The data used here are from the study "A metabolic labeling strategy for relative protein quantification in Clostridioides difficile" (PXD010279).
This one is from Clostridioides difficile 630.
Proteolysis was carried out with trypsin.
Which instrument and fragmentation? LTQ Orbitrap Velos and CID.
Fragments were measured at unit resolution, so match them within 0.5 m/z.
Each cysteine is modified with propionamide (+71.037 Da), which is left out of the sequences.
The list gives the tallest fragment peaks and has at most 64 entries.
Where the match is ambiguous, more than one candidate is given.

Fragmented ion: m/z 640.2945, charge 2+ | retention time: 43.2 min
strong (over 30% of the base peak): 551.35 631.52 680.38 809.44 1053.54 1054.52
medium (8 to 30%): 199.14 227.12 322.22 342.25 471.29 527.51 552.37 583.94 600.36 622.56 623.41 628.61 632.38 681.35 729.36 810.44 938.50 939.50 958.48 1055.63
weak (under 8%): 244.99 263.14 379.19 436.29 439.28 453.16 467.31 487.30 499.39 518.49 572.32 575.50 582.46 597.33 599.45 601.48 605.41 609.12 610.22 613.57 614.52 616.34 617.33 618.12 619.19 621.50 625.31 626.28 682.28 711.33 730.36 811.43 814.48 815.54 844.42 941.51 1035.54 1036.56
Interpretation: LLDEEEN(deam)NFR
How sure: highly likely, 90%
Close rivals: LLDEEENN(deam)FR [less likely, 10%]
Modified residues: deamidation on N7; Mass error: +1.3 ppm; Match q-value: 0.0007; Source protein: Formate--tetrahydrofolate ligase (fhs, Q189R2); Residues: 428-437; Protein's organism: Clostridioides difficile; Residues whose order the peaks leave open: F9-R10
Annotated peaks (top candidate): y2 (322.22), y3 (436.29), y4 (551.35), y5 (680.38), y6 (809.44), y7 (938.50), y8 (1053.54), y8^2 (527.51), y9^2 (583.94), b2 (227.12), b3 (342.25), b4 (471.29), b5 (600.36), b6 (729.36), b7 (844.42), b8 (958.48), y8-H2O (1035.54), b5-H2O (582.46), b6-H2O (711.33), b8-NH3 (941.51), a2 (199.14), a5 (572.32), precursor-H2O^2 (631.52), y4 iso1 (552.37), b5 iso1 (601.48), y5 iso1 (681.35), b6 iso1 (730.36), y6 iso1 (810.44), y7 iso1 (939.50), y8 iso1 (1054.52)